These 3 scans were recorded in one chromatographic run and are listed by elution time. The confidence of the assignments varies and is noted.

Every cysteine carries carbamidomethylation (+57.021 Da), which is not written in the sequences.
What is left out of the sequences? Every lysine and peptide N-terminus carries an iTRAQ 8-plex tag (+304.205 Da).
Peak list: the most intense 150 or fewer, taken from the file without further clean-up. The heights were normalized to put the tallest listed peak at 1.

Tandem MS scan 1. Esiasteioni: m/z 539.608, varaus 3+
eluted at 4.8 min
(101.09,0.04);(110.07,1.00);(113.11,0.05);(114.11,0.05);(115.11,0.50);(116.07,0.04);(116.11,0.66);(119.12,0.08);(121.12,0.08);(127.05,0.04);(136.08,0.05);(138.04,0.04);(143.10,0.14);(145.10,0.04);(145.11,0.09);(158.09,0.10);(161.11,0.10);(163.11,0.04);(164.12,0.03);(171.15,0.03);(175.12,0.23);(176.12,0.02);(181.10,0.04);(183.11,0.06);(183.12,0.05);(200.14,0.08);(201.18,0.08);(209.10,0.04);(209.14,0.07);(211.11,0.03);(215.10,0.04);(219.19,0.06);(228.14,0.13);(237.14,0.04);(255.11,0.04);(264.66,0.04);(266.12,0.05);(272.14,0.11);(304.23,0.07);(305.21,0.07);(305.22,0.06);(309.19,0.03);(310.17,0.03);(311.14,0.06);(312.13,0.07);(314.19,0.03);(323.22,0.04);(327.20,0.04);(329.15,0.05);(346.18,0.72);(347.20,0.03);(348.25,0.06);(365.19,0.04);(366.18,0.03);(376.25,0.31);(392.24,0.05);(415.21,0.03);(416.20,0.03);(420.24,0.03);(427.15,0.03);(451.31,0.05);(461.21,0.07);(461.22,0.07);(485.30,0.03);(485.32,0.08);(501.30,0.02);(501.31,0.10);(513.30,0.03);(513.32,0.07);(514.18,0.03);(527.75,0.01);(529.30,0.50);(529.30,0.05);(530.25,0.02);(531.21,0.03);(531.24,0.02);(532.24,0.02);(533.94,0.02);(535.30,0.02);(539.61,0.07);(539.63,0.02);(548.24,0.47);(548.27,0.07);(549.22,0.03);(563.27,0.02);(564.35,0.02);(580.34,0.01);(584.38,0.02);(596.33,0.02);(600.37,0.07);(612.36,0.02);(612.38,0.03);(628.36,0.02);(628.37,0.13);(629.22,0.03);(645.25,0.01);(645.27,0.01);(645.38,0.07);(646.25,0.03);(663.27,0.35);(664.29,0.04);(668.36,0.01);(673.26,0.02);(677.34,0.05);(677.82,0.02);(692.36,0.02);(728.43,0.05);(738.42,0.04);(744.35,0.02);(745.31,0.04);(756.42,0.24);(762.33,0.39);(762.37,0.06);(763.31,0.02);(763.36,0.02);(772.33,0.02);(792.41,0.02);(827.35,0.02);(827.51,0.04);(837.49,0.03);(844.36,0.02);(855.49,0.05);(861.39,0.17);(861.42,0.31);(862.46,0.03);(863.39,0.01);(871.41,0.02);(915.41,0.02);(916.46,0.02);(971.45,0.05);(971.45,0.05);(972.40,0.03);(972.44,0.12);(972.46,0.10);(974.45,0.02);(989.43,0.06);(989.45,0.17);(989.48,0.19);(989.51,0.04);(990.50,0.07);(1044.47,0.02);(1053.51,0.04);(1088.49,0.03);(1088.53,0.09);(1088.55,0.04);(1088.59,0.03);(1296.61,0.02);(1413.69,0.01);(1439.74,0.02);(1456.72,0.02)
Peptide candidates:
1) AH(ox)VQVVDSNGDR: 75%
2) another sequence or form: 25%
Ion assignments: H immonium 110.07; reporter ion 116.11; reporter ion 115.11; y5 548.24; y7 762.33; y6 663.27; b1 376.25; y8 861.42; b4 756.42; y1 175.12; y9 989.45; b3 628.37; y9-NH3 972.44; y2-H2O 272.14; y1-NH3 158.09; a2 501.31; y10 1088.53; reporter ion 119.12; reporter ion 121.12; y4 461.21; a3 600.37; a1 348.25; b2 529.30; b5 855.49; reporter ion 114.11; y9-H2O 971.45; y3-H2O 329.15; a4 728.43; reporter ion 113.11; y7-NH3 745.31; int. VQV 327.20; b4-H2O 738.42; int. VD 215.10; a5 827.51; y5-NH3 531.21; b5-H2O 837.49; y6-NH3 646.25; precursor-NH3+++ 533.94; y1 iso1 176.12; b7++ 535.30; y8-NH3 844.36; y6-H2O 645.25

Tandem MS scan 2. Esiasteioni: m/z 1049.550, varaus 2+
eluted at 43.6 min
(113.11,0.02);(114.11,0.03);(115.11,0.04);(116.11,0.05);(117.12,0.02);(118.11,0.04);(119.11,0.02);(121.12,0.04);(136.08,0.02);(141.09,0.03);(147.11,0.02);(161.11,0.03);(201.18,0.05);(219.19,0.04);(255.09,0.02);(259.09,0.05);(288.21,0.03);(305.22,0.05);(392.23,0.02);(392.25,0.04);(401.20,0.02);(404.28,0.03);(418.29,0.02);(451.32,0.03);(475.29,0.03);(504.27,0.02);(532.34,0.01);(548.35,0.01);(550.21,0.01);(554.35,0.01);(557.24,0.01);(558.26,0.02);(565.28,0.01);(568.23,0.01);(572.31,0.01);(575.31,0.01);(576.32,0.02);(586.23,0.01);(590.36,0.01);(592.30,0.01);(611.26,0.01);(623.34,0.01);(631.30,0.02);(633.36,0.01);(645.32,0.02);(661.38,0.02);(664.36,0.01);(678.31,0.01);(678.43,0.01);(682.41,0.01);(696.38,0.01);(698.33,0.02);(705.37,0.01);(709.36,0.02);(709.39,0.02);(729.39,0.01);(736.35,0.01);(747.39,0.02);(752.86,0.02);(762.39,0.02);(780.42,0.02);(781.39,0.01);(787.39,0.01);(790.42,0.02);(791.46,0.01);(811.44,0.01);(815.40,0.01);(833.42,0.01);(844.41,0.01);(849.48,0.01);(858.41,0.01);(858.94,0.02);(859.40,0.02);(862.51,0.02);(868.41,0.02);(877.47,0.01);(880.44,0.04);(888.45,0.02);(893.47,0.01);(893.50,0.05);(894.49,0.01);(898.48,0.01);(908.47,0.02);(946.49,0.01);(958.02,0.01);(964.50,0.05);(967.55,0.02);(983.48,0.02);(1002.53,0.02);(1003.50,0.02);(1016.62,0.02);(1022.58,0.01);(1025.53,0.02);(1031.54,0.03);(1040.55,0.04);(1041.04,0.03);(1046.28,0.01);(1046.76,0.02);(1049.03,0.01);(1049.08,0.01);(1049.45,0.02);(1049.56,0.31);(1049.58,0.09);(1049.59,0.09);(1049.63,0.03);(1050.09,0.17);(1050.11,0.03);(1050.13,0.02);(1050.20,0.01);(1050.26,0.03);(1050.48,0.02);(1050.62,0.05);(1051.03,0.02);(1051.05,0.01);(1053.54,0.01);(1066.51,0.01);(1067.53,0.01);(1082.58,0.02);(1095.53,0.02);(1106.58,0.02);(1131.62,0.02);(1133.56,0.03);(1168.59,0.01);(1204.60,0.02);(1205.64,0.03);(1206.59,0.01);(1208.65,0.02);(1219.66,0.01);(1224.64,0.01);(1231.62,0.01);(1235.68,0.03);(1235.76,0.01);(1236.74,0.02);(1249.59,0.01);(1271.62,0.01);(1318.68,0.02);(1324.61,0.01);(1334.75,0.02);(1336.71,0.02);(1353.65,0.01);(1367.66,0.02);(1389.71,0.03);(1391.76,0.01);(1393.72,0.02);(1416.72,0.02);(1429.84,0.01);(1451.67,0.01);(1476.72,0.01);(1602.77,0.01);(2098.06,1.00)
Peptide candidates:
1) STSEALAMLQGEASELR as its M+1 isotope: 85%
2) another sequence or form: 15%
Mods: only the fixed ones
Elemental formula: C80[13C]7H149N24[15N]O32S
Calculated monoisotopic mass: 2096.0726 Da
Bonds covered: 11 of 16
Order taken from the database: S1-E4, S14-E15, L16-R17
Ion assignments: b6 893.50; tag ion 305.22; reporter ion 116.11; reporter ion 115.11; reporter ion 118.11; reporter ion 121.12; y2 288.21; y10 1133.56; reporter ion 114.11; b2-H2O 475.29; b4 709.36; reporter ion 119.11; reporter ion 113.11; reporter ion 117.12; b10-H2O 1318.68; y9 1002.53; b5-H2O 762.39; b5 780.42; y5 iso1 576.32; b10 1336.71; y4 504.27; b9 1208.65; b11 1393.72; y11 1204.60; y16-H2O++ 844.41; y5 575.31

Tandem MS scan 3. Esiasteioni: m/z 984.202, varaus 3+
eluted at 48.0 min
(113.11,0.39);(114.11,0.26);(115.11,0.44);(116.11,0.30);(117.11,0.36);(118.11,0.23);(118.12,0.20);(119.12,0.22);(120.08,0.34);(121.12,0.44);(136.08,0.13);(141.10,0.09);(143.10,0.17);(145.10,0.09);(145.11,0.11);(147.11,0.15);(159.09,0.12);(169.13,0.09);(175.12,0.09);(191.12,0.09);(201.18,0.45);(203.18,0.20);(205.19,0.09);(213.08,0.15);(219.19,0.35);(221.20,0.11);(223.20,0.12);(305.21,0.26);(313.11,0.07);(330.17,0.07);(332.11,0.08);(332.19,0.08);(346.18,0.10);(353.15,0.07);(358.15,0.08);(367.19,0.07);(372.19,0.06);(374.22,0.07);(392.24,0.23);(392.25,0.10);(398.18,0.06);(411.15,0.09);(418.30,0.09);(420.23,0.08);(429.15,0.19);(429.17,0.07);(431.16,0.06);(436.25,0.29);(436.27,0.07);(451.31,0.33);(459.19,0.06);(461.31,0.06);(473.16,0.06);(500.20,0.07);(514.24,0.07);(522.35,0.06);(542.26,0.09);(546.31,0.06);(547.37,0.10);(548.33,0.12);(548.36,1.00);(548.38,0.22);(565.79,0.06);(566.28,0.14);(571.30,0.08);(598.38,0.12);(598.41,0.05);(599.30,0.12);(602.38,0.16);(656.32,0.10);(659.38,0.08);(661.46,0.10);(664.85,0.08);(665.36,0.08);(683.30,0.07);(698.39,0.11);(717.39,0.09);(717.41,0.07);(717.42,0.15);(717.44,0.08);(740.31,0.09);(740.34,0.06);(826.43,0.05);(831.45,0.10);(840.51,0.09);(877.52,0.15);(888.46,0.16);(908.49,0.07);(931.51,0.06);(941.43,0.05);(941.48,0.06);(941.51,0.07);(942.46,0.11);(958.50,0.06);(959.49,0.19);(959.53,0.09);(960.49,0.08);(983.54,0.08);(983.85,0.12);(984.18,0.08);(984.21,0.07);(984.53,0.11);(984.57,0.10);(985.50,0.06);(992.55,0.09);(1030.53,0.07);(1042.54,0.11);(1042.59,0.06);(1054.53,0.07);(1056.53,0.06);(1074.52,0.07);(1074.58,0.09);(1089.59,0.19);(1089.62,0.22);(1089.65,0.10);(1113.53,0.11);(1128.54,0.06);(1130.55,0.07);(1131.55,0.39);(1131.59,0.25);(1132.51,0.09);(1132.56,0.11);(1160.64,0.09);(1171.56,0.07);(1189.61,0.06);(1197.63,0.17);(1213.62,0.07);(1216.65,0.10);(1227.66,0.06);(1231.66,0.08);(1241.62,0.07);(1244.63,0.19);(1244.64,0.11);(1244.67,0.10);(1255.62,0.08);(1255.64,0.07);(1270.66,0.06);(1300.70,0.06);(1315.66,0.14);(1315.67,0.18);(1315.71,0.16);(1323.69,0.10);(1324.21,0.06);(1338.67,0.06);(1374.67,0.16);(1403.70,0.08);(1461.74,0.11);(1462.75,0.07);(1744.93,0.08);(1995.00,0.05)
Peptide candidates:
1) MYVQDKIEEYSDEIFK as its M+1 isotope: 35%
2) another sequence or form: 65%
Ion assignments: reporter ion 115.11; reporter ion 121.12; reporter ion 113.11; reporter ion 117.11; y1 451.31; reporter ion 116.11; b1 436.25; reporter ion 114.11; reporter ion 118.11; reporter ion 119.12; reporter ion 118.12; Y immonium 136.08; precursor+++ 983.85; y2 598.38; b3 698.39; y4 840.51; b9 1744.93; precursor+++ iso1 984.18; b15-NH3++ 1241.62; b5 941.48; b11 1995.00; b4 826.43

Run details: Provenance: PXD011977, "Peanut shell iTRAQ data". The biological source of the sample is Arachis hypogaea. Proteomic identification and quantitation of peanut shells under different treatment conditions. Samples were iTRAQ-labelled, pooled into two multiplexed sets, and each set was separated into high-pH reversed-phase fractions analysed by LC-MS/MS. Protein digestion was performed with trypsin. Data acquired on TripleTOF 5600.